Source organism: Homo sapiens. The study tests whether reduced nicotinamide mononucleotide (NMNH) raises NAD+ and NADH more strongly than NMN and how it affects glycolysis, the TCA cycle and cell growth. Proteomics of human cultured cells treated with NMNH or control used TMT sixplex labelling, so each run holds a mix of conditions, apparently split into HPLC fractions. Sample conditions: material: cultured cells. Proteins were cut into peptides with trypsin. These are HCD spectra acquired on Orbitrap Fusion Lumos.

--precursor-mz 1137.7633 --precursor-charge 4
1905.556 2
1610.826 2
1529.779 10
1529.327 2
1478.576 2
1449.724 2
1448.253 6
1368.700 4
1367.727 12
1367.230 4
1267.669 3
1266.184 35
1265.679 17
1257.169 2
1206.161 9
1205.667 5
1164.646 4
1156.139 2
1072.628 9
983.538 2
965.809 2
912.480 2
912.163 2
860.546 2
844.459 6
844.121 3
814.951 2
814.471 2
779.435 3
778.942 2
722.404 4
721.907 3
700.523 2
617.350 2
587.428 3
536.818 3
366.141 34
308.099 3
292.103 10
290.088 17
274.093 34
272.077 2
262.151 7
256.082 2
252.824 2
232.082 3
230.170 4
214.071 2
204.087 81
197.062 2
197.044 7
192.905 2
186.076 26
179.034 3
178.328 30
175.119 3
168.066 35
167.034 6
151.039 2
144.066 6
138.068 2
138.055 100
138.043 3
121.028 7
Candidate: [TMT6plex]-K[TMT6plex]LC[Carbamidomethyl]PDC[Carbamidomethyl]PLLAPLN[Glycan:HexNAc4Hex5NeuAc1NeuGc1]DSR
P(correct): 90%
Theoretical neutral mass: 4547.0217 Da; Share of listed intensity explained: 77%; Bonds covered: 7 of 15; Taxon: Bos taurus; Measured neutral mass: 4547.024 Da; Order not shown by the fragments: P4-D5, C6-L8, L9-D14
Explained peaks: 138.055 is oxonium HexNAc fragment, 144.066 is oxonium HexNAc fragment, 168.066 is oxonium HexNAc-2H2O, 175.119 is y1, 186.076 is oxonium HexNAc-H2O, 204.087 is oxonium HexNAc, 230.170 is whole tag, 262.151 is y2, 274.093 is oxonium NeuAc-H2O, 290.088 is oxonium NeuGc-H2O, 292.103 is oxonium NeuAc, 308.099 is oxonium NeuGc, 366.141 is oxonium HexHexNAc, 536.818 is b5++, 587.428 is b1, 700.523 is b2, 721.907 is b8++, 722.404 is b8++ iso1, 844.121 is Y1+++, 844.459 is Y1+++ iso1, 860.546 is b3, 1072.628 is b5, 1265.679 is Y1++, 1266.184 is Y1++ iso1, 1367.230 is Y2++, 1367.727 is Y2++ iso1, 1448.253 is Y3++, 1449.724 is y13-H2O